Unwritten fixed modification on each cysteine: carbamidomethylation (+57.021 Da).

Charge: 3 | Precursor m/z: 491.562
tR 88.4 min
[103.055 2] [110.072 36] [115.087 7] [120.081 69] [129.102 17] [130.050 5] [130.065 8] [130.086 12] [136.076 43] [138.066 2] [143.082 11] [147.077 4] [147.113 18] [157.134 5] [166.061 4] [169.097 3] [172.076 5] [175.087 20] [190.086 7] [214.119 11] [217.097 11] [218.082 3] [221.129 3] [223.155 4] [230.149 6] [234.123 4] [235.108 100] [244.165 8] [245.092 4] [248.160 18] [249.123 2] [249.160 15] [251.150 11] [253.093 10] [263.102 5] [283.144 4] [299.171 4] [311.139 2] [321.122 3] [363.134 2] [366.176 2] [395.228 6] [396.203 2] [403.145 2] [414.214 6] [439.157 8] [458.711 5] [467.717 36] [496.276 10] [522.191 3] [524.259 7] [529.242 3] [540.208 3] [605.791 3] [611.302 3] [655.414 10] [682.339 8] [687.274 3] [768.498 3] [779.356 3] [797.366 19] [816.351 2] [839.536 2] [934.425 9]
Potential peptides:
1) DFYLHDADTFTK (confidence 0.99)
PTMs: none; Monoisotopic mass: 1471.6620 Da; Intensity explained: 74%; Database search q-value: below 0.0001; Protein match: RIB72 protein (CHLRE_02g091700v5, Q8LKK4); Order taken from the database: D1-F2
Peak labels:
[103.055 2](?) [110.072 36](imm(H)) [115.087 7](?) [120.081 69](imm(F)) [129.102 17](y1-H2O+) [130.050 5](?) [130.065 8](?) [130.086 12](y1-NH3+) [136.076 43](imm(Y)) [138.066 2](?) [143.082 11](?) [147.077 4](?) [147.113 18](y1+) [157.134 5](?) [166.061 4](?) [169.097 3](?) [172.076 5](?) [175.087 20](?) [190.086 7](?) [214.119 11](?) [217.097 11](?) [218.082 3](?) [221.129 3](int(TF-CO)) [223.155 4](int(LH-CO)) [230.149 6](y2-H2O+) [234.123 4](?) [235.108 100](a2+) [244.165 8](?) [245.092 4](b2-H2O+) [248.160 18](y2+) [249.123 2](int(TF)) [249.160 15](?) [251.150 11](int(LH)) [253.093 10](int(HD)) [263.102 5](b2+) [283.144 4](int(FY-CO)) [299.171 4](?) [311.139 2](int(FY)) [321.122 3](?) [363.134 2](?) [366.176 2](int(LHD)) [395.228 6](y3+) [396.203 2](?) [403.145 2](int(DADT)) [414.214 6](int(YLH)) [439.157 8](int(HDAD)) [458.711 5](y8-H2O++) [467.717 36](y8++) [496.276 10](y4+) [522.191 3](?) [524.259 7](y9++) [529.242 3](int(YLHD)) [540.208 3](?) [605.791 3](y10++) [611.302 3](y5+) [655.414 10](?) [682.339 8](y6+) [687.274 3](?) [768.498 3](?) [779.356 3](y7-H2O+) [797.366 19](y7+) [816.351 2](?) [839.536 2](?) [934.425 9](y8+)
Likely also present: AAALGLQLPK, 2+, precursor 491.31. Ions: b2+ 143.082, b3+ 214.119, y2+ 244.165, y6+ 655.414, y7+ 768.498, y8+ 839.536

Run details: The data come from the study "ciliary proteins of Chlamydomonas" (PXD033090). Sample from Chlamydomonas reinhardtii. Experimental condition: strain: 21gr (CC-1690, mt+); genotype: wild type; material: cilia. Proteolysis was carried out with trypsin. The spectra come from Q Exactive HF, and fragmentation was by HCD.